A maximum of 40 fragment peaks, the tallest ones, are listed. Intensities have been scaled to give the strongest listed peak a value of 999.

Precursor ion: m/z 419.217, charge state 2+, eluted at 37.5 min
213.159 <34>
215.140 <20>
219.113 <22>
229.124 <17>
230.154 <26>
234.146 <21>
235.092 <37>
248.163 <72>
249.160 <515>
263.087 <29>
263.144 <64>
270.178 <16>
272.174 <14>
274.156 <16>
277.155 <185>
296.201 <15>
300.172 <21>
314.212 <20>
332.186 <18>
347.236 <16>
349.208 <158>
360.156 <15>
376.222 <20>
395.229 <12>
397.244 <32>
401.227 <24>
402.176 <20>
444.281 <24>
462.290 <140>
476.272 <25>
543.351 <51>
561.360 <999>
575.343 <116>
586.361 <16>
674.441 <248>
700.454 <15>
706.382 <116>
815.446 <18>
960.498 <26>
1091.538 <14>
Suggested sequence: MMVELSK (prob. 90%)
Modified residues: none | Calculated monoisotopic mass: 836.4136 Da | Share of listed intensity explained: 11% | Bonds covered: 4 of 6 | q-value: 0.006 | Precursor neutral mass: 836.419 Da
Fragment assignments:
213.159 <34> (?)
215.140 <20> (?)
219.113 <22> (?)
229.124 <17> (?)
230.154 <26> (?)
234.146 <21> (y2+)
235.092 <37> (a2+)
248.163 <72> (?)
249.160 <515> (?)
263.087 <29> (b2+)
263.144 <64> (?)
270.178 <16> (?)
272.174 <14> (?)
274.156 <16> (?)
277.155 <185> (?)
296.201 <15> (?)
300.172 <21> (?)
314.212 <20> (?)
332.186 <18> (?)
347.236 <16> (?)
349.208 <158> (?)
360.156 <15> (?)
376.222 <20> (?)
395.229 <12> (?)
397.244 <32> (?)
401.227 <24> (?)
402.176 <20> (?)
444.281 <24> (?)
462.290 <140> (?)
476.272 <25> (y4+)
543.351 <51> (?)
561.360 <999> (?)
575.343 <116> (y5+)
586.361 <16> (?)
674.441 <248> (?)
700.454 <15> (?)
706.382 <116> (y6+)
815.446 <18> (?)
960.498 <26> (?)
1091.538 <14> (?)

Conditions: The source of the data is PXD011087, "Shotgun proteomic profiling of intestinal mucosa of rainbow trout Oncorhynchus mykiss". Source species: Oncorhynchus mykiss. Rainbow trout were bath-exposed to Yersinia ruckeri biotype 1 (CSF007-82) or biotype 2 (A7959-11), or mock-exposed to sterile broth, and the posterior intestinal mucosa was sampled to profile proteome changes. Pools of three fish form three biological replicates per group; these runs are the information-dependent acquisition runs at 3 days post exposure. Recorded for this sample: material: posterior intestinal mucosa; treatment: Yersinia ruckeri biotype 2 (A7959-11) bath exposure; time: 3 days post exposure; extract: FASP tryptic digest. Enzyme: trypsin. Instrument = TripleTOF 5600.